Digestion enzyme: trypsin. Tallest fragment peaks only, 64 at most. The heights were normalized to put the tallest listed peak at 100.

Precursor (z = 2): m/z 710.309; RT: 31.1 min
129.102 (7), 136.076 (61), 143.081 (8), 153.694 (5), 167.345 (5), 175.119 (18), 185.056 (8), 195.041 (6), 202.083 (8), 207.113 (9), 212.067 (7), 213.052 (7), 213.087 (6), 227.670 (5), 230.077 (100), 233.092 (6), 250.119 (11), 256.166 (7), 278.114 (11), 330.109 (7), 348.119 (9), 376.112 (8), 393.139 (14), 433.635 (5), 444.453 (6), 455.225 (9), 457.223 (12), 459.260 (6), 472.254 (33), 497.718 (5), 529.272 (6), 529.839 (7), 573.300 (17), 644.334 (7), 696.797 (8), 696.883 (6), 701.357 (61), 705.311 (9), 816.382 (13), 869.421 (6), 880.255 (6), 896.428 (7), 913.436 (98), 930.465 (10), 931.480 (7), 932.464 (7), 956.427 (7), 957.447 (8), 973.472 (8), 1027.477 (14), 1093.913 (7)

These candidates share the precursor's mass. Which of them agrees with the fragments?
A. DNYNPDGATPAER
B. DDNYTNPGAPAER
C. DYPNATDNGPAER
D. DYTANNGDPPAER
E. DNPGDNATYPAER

Candidate A: DNYNPDGATPAER. Counting the matched b and y ions gives 11 for A, 2 for B, 3 for C, 2 for D and 3 for E.

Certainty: almost certain
Annotated peaks: 136.076 = imm(Y), 175.119 = y1, 202.083 = a2, 212.067 = b2-H2O, 213.052 = b2-NH3, 213.087 = PD internal, 230.077 = b2, 250.119 = NY-CO internal, 278.114 = NY internal, 376.112 = b3-NH3, 393.139 = b3, 455.225 = y4-NH3, 457.223 = y9++, 472.254 = y4, 573.300 = y5, 644.334 = y6, 701.357 = y7, 816.382 = y8, 913.436 = y9, 1027.477 = y10